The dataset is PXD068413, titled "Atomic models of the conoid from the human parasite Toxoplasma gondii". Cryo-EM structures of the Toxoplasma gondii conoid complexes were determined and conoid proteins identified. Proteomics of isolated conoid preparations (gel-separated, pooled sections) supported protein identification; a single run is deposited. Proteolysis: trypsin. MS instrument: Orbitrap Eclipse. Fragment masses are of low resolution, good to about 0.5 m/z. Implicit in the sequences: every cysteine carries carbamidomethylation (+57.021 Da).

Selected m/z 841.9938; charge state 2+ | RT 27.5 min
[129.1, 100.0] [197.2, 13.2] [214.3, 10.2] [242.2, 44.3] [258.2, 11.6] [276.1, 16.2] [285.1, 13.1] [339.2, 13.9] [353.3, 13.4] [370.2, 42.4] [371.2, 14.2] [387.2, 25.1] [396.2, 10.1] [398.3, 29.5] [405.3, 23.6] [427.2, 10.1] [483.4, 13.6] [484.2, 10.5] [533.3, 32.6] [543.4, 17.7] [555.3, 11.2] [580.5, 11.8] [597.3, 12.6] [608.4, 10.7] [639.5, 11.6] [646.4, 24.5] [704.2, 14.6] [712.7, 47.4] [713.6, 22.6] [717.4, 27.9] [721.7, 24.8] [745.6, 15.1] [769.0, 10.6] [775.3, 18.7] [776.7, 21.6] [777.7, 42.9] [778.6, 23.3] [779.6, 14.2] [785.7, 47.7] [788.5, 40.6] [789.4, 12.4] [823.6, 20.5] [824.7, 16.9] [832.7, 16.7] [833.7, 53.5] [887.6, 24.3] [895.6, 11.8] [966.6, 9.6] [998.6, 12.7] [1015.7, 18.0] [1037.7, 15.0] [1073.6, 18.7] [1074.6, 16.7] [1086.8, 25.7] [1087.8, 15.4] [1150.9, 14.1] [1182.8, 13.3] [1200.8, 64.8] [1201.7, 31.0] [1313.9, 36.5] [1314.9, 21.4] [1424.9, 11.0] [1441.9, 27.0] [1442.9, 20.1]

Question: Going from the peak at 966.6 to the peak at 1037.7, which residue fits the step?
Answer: The match is alanine (A): gap 71.1, residue mass 71.0.

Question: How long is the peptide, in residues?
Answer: 15 residues in total.

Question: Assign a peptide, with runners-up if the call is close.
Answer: IKQLNAQVAALKEEK
Assignment confidence: 99%

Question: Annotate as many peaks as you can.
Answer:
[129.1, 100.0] [y1-H2O] [197.2, 13.2] [n/a] [214.3, 10.2] [a2] [242.2, 44.3] [b2] [258.2, 11.6] [y2-H2O] [276.1, 16.2] [y2] [285.1, 13.1] [n/a] [339.2, 13.9] [n/a] [353.3, 13.4] [b3-NH3] [370.2, 42.4] [b3] [371.2, 14.2] [b3+i] [387.2, 25.1] [y3-H2O] [396.2, 10.1] [n/a] [398.3, 29.5] [n/a] [405.3, 23.6] [y3] [427.2, 10.1] [n/a] [483.4, 13.6] [b4] [484.2, 10.5] [n/a] [533.3, 32.6] [y4] [543.4, 17.7] [n/a] [555.3, 11.2] [n/a] [580.5, 11.8] [b5-NH3] [597.3, 12.6] [b5] [608.4, 10.7] [n/a] [639.5, 11.6] [n/a] [646.4, 24.5] [y5] [704.2, 14.6] [n/a] [712.7, 47.4] [y13-H2O^2] [713.6, 22.6] [n/a] [717.4, 27.9] [y6] [721.7, 24.8] [y13^2] [745.6, 15.1] [n/a] [769.0, 10.6] [n/a] [775.3, 18.7] [n/a] [776.7, 21.6] [n/a] [777.7, 42.9] [n/a] [778.6, 23.3] [n/a] [779.6, 14.2] [n/a] [785.7, 47.7] [y14^2] [788.5, 40.6] [y7] [789.4, 12.4] [y7+i] [823.6, 20.5] [n/a] [824.7, 16.9] [n/a] [832.7, 16.7] [n/a] [833.7, 53.5] [n/a] [887.6, 24.3] [y8] [895.6, 11.8] [b8] [966.6, 9.6] [b9] [998.6, 12.7] [y9-NH3] [1015.7, 18.0] [y9] [1037.7, 15.0] [b10] [1073.6, 18.7] [n/a] [1074.6, 16.7] [n/a] [1086.8, 25.7] [y10] [1087.8, 15.4] [y10+i] [1150.9, 14.1] [n/a] [1182.8, 13.3] [y11-H2O] [1200.8, 64.8] [y11] [1201.7, 31.0] [y11+i] [1313.9, 36.5] [y12] [1314.9, 21.4] [y12+i] [1424.9, 11.0] [n/a] [1441.9, 27.0] [y13] [1442.9, 20.1] [y13+i]